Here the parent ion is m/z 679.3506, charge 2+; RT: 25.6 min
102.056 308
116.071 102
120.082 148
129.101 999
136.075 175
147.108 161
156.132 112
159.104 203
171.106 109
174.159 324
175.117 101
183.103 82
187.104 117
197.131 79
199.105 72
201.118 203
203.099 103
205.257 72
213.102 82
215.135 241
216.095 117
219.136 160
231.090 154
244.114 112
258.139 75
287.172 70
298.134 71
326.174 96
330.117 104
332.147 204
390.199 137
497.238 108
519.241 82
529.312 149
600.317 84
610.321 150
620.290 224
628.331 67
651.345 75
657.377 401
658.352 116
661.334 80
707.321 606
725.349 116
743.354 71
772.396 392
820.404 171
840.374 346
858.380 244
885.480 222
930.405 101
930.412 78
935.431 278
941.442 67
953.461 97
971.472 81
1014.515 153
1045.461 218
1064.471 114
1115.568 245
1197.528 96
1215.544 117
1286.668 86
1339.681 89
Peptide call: ELTELNESIPGR
Posterior probability: 99%
Molecular formula: C57H96N16O22 | Calculated mass: 1356.6885 Da | Precursor mass error: -1.4 ppm | Matched intensity: 19% | Cleavages seen: 7 of 11 | Measured neutral mass: 1356.687 Da
What each peak is:
102.056 → a1
175.117 → y1
215.135 → a2
326.174 → b3-H2O
529.312 → y5
658.352 → y6
772.396 → y7
885.480 → y8
1014.515 → y9
1115.568 → y10
Probable second peptide in the scan: EAGKEIDDLEDLSTENEK [z=3] - y3 390.199, y4 519.241, y5 620.290, b6 628.331, y6 707.321, b7 743.354, y7 820.404, b8 858.380, y8 935.431, b9 971.472, y9 1064.471, b11 1215.544

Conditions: Enzyme used for proteolysis: trypsin.